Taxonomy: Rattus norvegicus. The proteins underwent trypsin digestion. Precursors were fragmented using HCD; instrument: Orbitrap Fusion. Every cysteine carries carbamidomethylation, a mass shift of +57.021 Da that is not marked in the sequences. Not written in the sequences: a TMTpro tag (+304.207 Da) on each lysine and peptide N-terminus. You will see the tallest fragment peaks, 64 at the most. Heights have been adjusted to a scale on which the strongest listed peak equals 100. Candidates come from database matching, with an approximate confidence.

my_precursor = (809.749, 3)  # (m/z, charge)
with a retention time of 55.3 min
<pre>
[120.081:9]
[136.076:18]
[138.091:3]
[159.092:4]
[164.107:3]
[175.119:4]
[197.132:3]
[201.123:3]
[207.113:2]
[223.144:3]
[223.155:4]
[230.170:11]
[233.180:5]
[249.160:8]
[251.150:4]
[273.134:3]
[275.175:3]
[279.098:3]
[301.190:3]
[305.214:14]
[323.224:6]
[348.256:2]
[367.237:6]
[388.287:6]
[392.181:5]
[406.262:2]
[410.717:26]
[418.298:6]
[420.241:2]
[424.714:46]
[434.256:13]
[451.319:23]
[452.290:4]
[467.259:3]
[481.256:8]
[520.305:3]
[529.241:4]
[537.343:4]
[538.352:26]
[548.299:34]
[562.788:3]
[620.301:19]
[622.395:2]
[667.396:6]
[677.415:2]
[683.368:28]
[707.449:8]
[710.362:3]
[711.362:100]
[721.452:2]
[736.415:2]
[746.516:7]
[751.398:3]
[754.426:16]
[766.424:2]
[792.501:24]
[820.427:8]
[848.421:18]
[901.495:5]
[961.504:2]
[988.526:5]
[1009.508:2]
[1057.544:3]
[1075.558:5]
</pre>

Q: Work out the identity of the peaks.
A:
imm. F	120.081
imm. Y	136.076
IS internal	201.123
HI-28 internal	223.155
HI internal	251.150
YD internal	279.098
cleaved tag	305.214
IYD internal	392.181
a1	406.262
b4^2+	424.714
b1	434.256
y1	451.319
b5^2+	481.256
a2	520.305
HIYD internal	529.241
y2	538.352
b2	548.299
b6^2+	562.788
b7^2+	620.301
y3	667.396
a3	683.368
b3	711.362
y4-18	736.415
y4	754.426
a4	820.427
b4	848.421
y5	901.495
b5	961.504
y6	988.526
y7-18	1057.544
y7	1075.558

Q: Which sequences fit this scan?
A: ENYHIYDISSFSESK
Posterior probability: 99%

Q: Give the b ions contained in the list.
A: b1, b2, b3, b4, b5, b6 and b7.